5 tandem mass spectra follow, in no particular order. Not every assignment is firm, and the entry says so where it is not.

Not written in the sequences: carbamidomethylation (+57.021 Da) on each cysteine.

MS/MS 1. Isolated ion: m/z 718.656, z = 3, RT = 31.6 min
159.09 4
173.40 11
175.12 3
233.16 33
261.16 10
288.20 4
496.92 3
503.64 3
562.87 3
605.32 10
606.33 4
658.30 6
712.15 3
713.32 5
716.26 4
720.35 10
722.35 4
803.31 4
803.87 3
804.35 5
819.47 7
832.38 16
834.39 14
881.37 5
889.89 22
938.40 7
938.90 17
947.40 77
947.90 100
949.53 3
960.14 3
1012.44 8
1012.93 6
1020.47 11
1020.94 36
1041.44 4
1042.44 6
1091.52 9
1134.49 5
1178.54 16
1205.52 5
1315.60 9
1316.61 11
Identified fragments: y1 +R = 175.12 | y2 +L = 288.20 | y5 +STE = 605.32 | y6 +D = 720.35 | y7 +N = 834.39 | y8 +W = 1020.47 | y9 +A = 1091.52 | y10 +S = 1178.54 | y11 +H = 1315.60 | y11(2+) = 658.30 | y13(2+) +YQ = 803.87 | y14(2+) +G = 832.38 | y15(2+) +D = 889.89 | y16(2+) +D = 947.40 | y17(2+) +F = 1020.94 | b2 +LF = 261.16 | b10 = 1134.49 | y12-H2O(2+) = 713.32 | y15-NH3(2+) = 881.37 | y16-H2O(2+) = 938.40 | y16-NH3(2+) = 938.90 | a2 = 233.16 | imm W = 159.09 | y16(2+) M+1 = 947.90 | y11 M+1 = 1316.61
ID: LFDDGYQHSAWNDSTELR
Match probability: 99%
Explained intensity: 84%
Order taken from the database: Y6-Q7, S14-E16

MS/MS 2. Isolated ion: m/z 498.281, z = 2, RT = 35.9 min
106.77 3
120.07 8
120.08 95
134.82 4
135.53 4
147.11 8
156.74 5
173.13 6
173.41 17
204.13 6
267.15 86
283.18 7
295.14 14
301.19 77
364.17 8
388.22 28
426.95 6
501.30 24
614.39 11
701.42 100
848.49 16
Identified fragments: y1 +K = 147.11 | y2 +G = 204.13 | y3 +P = 301.19 | y4 +S = 388.22 | y5 +L = 501.30 | y6 +I = 614.39 | y7 +S = 701.42 | y8 +F = 848.49 | b2 +FF = 295.14 | y3-H2O = 283.18 | b3-H2O = 364.17 | a2 = 267.15 | imm F = 120.08
ID: FFSILSPGK
Match probability: 99%
Explained intensity: 90%
Order taken from the database: none

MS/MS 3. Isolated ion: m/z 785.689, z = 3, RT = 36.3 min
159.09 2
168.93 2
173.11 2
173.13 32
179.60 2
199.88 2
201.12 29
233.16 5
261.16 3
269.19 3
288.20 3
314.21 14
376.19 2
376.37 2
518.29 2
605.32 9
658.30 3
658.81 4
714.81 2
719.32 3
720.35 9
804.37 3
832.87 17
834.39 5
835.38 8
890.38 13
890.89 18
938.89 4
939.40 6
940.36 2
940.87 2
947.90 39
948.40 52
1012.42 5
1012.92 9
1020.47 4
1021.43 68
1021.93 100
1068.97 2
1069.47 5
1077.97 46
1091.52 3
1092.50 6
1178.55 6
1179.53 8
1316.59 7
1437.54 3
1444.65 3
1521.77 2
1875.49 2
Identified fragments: y2 +LR = 288.20 | y4 +TE = 518.29 | y5 +S = 605.32 | y6 +D = 720.35 | y7 +N(+0.98) = 835.38 | y9 +AW = 1092.50 | y10 +S = 1179.53 | y11 +H = 1316.59 | y12 +Q = 1444.65 | y14(2+) +GY = 832.87 | y15(2+) +D = 890.38 | y16(2+) +D = 947.90 | y17(2+) +F = 1021.43 | y18(2+) +L = 1077.97 | b2 +SL = 201.12 | b3 +L = 314.21 | y16-H2O(2+) = 938.89 | y17-H2O(2+) = 1012.42 | y17-NH3(2+) = 1012.92 | y18-H2O(2+) = 1068.97 | y18-NH3(2+) = 1069.47 | a2 = 173.13 | int. LF-CO = 233.16 | int. LF = 261.16 | int. LFD = 376.19 | imm W = 159.09 | y15(2+) M+1 = 890.89 | y16(2+) M+1 = 948.40 | y17(2+) M+1 = 1021.93
ID: SLLFDDGYQHSAWN(+0.98)DSTELR
Match probability: 55%
Lower-ranked matches: SLLFDDGYQ(+0.98)HSAWNDSTELR [30%]; something else [15%]

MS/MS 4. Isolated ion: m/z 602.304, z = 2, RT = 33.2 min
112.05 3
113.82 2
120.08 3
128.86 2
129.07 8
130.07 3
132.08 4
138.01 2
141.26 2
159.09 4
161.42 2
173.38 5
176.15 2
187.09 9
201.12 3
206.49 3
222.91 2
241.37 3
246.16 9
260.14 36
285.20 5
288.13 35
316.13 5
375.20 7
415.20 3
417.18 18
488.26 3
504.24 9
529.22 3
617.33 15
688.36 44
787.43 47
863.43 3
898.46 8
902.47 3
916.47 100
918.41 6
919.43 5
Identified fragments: y2 +AR = 246.16 | y3 +E = 375.20 | y4 +Q(+0.98) = 504.24 | y5 +L = 617.33 | y6 +A = 688.36 | y7 +V = 787.43 | y8 +Q(+0.98) = 916.47 | b2 +TW = 288.13 | b3 +Q(+0.98) = 417.18 | y8-H2O = 898.46 | a2 = 260.14 | int. WQ(+0.98) = 316.13 | int. WQ(+0.98)V = 415.20 | imm W = 159.09
ID: TWQ(+0.98)VALQ(+0.98)EAR
Match probability: 99%
Explained intensity: 80%
Order taken from the database: T1-W2, A9-R10

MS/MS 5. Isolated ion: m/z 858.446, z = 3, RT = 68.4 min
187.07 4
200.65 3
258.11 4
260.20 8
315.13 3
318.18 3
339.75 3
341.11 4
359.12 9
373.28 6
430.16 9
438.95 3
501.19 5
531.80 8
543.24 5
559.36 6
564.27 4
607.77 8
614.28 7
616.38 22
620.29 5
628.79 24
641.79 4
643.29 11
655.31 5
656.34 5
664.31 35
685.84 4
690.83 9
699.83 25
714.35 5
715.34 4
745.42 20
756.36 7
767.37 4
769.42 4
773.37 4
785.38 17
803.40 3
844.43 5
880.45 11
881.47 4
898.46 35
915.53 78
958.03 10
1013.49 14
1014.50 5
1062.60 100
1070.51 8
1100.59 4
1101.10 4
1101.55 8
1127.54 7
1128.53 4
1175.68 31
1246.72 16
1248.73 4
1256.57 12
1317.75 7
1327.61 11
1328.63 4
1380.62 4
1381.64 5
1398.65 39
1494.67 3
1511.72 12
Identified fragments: y2 +LK = 260.20 | y3 +L = 373.28 | y4 +W = 559.36 | y5 +G = 616.38 | y6 +E = 745.42 | y8 +GL = 915.53 | y9 +F = 1062.60 | y9(2+) = 531.80 | y10 +I = 1175.68 | y11 +A = 1246.72 | y12 +A = 1317.75 | b6 = 714.35 | b7 +A = 785.38 | b8 +L = 898.46 | b9 +N(+0.98) = 1013.49 | b10 +G = 1070.51 | b11 +G = 1127.54 | b11(2+) = 564.27 | b12 +E = 1256.57 | b12(2+) = 628.79 | b13 +A = 1327.61 | b13(2+) = 664.31 | b14 +A = 1398.65 | b14(2+) = 699.83 | b15 +I = 1511.72 | b15(2+) = 756.36 | b7-H2O = 767.37 | b8-H2O = 880.45 | b13-H2O(2+) = 655.31 | b14-H2O = 1380.62 | b14-H2O(2+) = 690.83 | int. GE = 187.07 | int. GEA = 258.11 | int. IFG = 318.18 | int. N(+0.98)GGE = 359.12
ID: EDLREAALN(+0.98)GGEAAIFGLEGWLLK
Match probability: 99%
Explained intensity: 80%
Order taken from the database: E1-A6, G17-L18, L23-K24

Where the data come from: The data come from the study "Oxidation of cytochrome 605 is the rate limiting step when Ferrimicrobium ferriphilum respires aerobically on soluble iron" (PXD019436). Species of origin: Ferrimicrobium acidiphilum DSM 19497. Protein digestion was performed with trypsin. Mass spectrometer Orbitrap Fusion, fragmentation HCD.